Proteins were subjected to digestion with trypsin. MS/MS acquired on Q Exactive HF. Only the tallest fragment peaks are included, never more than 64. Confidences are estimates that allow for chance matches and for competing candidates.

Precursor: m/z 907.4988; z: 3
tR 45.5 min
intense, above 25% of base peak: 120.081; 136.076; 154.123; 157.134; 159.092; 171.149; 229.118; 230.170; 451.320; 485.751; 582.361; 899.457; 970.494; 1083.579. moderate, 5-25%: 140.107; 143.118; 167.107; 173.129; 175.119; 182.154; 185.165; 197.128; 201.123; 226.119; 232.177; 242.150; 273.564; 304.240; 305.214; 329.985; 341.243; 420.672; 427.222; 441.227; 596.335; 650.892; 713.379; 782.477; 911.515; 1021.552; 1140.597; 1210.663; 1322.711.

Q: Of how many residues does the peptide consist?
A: Length: 20 residues.

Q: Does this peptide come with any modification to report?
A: Yes. To report: a TMTpro tag on the N-terminus and a TMTpro tag on K20.

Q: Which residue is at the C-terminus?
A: Lysine (K)

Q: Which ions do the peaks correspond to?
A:
imm. Y: 136.076
imm. W: 159.092
int. LS-CO: 173.129
int. LS: 201.123
int. DL: 229.118
int. AIG: 242.150
cleaved tag: 305.214
y1: 451.320
y2: 582.361
b4: 713.379
y4: 782.477
b5: 899.457
y5: 911.515
b6: 970.494
b7: 1083.579
b8: 1140.597
y8: 1210.663
b10-H2O: 1322.711

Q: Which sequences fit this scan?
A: (tmtpro)-GYTSWAIGLSVADLAESIMK(tmtpro) (99%)

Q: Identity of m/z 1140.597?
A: That peak, m/z 1140.597, is b8: the first 8 residues (GYTSWAIG), charge 1+.

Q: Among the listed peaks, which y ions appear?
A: y1, y2, y4, y5 and y8.

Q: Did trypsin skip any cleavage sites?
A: There are none.

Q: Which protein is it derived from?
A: L-lactate dehydrogenase A chain (Ldha, P06151), residues 246 to 265.